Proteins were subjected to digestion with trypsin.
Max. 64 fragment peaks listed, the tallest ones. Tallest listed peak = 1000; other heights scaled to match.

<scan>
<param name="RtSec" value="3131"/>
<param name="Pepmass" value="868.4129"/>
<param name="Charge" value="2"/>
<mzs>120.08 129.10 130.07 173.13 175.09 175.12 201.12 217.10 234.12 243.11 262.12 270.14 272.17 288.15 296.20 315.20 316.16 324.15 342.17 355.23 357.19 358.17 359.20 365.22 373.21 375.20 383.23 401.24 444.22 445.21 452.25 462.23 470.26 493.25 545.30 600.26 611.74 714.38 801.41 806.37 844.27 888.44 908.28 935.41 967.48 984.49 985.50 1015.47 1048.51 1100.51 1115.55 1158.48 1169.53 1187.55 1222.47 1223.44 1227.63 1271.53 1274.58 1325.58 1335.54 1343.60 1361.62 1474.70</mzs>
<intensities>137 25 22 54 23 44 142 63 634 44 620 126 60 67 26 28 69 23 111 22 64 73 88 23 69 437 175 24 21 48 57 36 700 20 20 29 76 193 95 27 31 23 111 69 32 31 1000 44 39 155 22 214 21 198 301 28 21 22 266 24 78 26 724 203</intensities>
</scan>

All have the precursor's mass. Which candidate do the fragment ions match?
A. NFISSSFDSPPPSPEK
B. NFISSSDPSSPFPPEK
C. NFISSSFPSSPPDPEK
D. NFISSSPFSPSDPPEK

B (NFISSSDPSSPFPPEK). The counts of b and y ions that match are 9 for A, 16 for B, 9 for C and 10 for D.

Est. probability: 0.99
Peak identities:
mz,ion
373.21,y3 +PEK
470.26,y4 +P
714.38,y6 +PF
801.41,y7 +S
888.44,y8 +S
985.50,y9 +P
493.25,y9 2+
1100.51,y10 +D
1187.55,y11 +S
1274.58,y12 +S
1361.62,y13 +S
1474.70,y14 +I
262.12,b2 +NF
375.20,b3 +I
462.23,b4 +S
935.41,b9
129.10,y1-H2O
452.25,y4-H2O
967.48,y9-H2O
1343.60,y13-H2O
357.19,b3-H2O
358.17,b3-NH3
444.22,b4-H2O
445.21,b4-NH3
234.12,a2
324.15,PPE internal
Probable second peptide in the scan: SLSILPTDDC(cam)M(ox)GDPAK, charge 2, m/z 868.40; its peaks: b2 201.12, b3 288.15, y3 315.20, b4 401.24, y11 1222.47